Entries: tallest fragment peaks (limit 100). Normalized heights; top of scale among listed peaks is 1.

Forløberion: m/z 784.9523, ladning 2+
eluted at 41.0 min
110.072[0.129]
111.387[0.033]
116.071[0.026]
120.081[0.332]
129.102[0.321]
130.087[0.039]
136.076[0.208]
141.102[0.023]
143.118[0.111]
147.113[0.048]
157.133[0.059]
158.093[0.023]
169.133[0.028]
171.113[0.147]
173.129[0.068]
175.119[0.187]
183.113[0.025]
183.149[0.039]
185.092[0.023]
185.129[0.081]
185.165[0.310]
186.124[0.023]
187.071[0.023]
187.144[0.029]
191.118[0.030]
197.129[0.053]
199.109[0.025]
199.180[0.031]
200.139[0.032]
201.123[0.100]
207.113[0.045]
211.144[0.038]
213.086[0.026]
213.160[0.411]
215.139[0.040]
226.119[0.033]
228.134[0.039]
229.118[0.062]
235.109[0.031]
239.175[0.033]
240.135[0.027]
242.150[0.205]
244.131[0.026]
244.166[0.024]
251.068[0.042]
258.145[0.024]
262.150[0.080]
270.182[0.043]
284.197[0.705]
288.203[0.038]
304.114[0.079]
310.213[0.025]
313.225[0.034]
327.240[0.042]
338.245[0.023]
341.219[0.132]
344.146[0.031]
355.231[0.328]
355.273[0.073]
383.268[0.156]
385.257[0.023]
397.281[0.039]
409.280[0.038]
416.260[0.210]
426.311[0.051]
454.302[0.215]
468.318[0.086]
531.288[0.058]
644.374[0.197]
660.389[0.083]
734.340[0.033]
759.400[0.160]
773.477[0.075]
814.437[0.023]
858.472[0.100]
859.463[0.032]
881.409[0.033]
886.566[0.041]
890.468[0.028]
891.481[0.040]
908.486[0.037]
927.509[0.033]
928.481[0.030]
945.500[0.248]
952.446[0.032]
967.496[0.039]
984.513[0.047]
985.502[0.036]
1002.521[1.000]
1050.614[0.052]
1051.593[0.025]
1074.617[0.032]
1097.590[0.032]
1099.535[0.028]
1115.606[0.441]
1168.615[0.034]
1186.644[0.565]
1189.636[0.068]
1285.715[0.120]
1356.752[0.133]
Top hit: VIAVAIGSVDLDQLR
Reliability: 99%
PTMs: none
Error: -2.1 ppm
Backbone bonds with an ion: 13 of 14
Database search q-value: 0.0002
Ion assignments: 175.119: y1 | 288.203: y2 | 416.260: y3 | 531.288: y4 | 644.374: y5 | 759.400: y6 | 858.472: y7 | 945.500: y8 | 1002.521: y9 | 1115.606: y10 | 1186.644: y11 | 1285.715: y12 | 1356.752: y13 | 213.160: b2 | 284.197: b3 | 383.268: b4 | 454.302: b5 | 158.093: y1-NH3 | 928.481: y8-NH3 | 984.513: y9-H2O | 985.502: y9-NH3 | 1097.590: y10-H2O | 185.165: a2 | 355.273: a4 | 426.311: a5 | 143.118: int AV-CO | 157.133: int IA-CO | 171.113: int AV | 185.129: int IA | 201.123: int DL-CO | 226.119: int GSV-H2O | 229.118: int DL | 240.135: int IGS-H2O | 242.150: int QL | 244.131: int GSV | 258.145: int IGS | 341.219: int VAIG | 344.146: int DLD | 355.231: int IAVA

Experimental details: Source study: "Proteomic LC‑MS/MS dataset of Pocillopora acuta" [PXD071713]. Source organism: Pocillopora acuta. Sample conditions: material: whole larvae (pool of 10); time: planula larva. The digest was prepared with trypsin. Fragmentation by HCD; spectra measured on Q Exactive HF.